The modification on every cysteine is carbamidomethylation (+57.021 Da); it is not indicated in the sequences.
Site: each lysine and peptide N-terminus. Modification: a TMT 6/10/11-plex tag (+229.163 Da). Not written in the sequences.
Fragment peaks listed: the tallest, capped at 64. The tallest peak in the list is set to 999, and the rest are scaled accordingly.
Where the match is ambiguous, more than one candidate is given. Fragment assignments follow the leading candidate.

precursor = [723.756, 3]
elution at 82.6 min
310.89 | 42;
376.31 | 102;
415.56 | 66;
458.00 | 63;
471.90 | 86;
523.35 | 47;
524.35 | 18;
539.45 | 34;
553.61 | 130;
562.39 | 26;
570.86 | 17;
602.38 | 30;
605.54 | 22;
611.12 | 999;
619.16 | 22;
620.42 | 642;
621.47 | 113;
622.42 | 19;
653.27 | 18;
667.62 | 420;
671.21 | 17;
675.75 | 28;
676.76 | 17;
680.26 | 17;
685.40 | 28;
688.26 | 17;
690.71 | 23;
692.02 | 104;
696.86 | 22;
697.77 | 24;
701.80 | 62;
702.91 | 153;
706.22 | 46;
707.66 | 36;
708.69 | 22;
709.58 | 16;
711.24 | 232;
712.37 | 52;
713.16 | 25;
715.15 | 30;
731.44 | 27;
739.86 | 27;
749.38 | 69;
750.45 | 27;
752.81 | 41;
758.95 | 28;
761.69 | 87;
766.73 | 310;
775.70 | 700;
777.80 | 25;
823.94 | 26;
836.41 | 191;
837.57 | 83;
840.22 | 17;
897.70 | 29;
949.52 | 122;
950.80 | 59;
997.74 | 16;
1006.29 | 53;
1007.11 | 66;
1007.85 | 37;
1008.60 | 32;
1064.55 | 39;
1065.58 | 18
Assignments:
376.31,y1
523.35,y2
524.35,y2 iso1
611.12,y6^2+
620.42,y3
621.47,y3 iso1
667.62,y7^2+
711.24,y8^2+ or b8^2+
766.73,b9-18^2+ or y9-18^2+
775.70,y9^2+ or b9^2+
823.94,b10^2+
836.41,b5
837.57,b5 iso1
897.70,b11^2+
949.52,b6
Putative peptide: NLYESIKNEPFK
Estimated confidence: near certain, 99%
Modified residues: only the fixed ones
Bond coverage: 5 of 11
Residues whose order the peaks leave open: N1-S5, K7-E9

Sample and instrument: The sample was obtained from Homo sapiens. Sample details: material: cells; health: high grade serous ovarian cancer; extract: acetyl-lysine peptide enrichment (acetylome); multiplexed conditions: cell line pairs (platinum-sensitive and resistant), carboplatin 8 h, 24 h or vehicle, plus bridge channel. enzyme=trypsin. Spectra were recorded on Orbitrap Fusion using CID fragmentation. Fragments were measured at unit resolution, so match them within 0.5 m/z.